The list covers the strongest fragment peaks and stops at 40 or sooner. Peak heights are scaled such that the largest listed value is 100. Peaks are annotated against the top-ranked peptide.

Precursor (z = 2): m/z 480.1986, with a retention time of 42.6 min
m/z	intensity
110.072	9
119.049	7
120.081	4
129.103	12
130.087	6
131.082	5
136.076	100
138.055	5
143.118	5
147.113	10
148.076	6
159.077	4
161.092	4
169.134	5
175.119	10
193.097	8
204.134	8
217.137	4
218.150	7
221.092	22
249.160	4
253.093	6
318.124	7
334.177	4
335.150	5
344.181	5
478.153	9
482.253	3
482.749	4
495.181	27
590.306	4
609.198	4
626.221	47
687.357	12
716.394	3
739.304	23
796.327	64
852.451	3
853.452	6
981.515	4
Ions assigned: 175.119 -> y1, 335.150 -> y2, 495.181 -> y3, 626.221 -> y4, 739.304 -> y5, 796.327 -> y6, 221.092 -> b2, 334.177 -> b3, 318.124 -> y2-17, 478.153 -> y3-17, 609.198 -> y4-17, 193.097 -> a2, 136.076 -> imm. Y
Best candidate: YGLMC[Carbamidomethyl]C[Carbamidomethyl]R
Assignment confidence: secure
Mods: carbamidomethylation on C5 and carbamidomethylation on C6
Chemical formula: C38H62N12O11S3
Error: +0.3 ppm
Share of listed intensity explained: 68%
Backbone bonds with an ion: 6 of 6
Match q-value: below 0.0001
Source protein: 40S ribosomal protein S29 (A0A3Q7ITW7)
Position in protein: 34-40
Species: Solanum lycopersicum
Precursor neutral mass: 958.383 Da
Stretches of unproven order: none

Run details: The specimen is from Solanum lycopersicum. Sample details: strain: Micro-Tom; material: stamens from 10 mm floral buds. The sample was digested using trypsin. Instrument of acquisition: Q Exactive.